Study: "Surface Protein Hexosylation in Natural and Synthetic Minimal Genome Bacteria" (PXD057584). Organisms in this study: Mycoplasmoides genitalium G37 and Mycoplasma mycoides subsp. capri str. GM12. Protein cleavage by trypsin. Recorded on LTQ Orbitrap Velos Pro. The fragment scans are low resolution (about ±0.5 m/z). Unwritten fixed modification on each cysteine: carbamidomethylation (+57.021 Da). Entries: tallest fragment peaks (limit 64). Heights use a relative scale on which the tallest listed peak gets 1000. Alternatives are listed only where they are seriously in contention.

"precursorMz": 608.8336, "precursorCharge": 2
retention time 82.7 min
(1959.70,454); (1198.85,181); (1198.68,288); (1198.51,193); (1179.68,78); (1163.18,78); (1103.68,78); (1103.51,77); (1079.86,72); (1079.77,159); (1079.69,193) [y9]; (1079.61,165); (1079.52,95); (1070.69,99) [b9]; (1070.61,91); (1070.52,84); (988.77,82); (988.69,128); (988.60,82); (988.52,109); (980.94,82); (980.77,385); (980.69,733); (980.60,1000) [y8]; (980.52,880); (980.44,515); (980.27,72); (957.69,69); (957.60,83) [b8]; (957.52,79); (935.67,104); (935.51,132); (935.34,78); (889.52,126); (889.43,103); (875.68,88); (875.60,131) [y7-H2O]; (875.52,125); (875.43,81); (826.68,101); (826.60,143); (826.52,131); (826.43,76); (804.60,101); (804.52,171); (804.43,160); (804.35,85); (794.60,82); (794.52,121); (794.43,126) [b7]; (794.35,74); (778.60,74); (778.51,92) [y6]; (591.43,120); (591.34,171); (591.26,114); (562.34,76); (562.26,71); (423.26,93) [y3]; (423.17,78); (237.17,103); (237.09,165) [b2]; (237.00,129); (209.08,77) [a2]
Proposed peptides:
1) HVSDLLEYLK, 85%
Formula: C56H89N13O17
Calculated mass: 1215.6499 Da
Precursor error: +2.2 ppm
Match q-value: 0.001
Observed mass: 1215.653 Da
Peptide ends: one end was not made by the enzyme
Order not shown by the fragments: S3-D4, L5-E7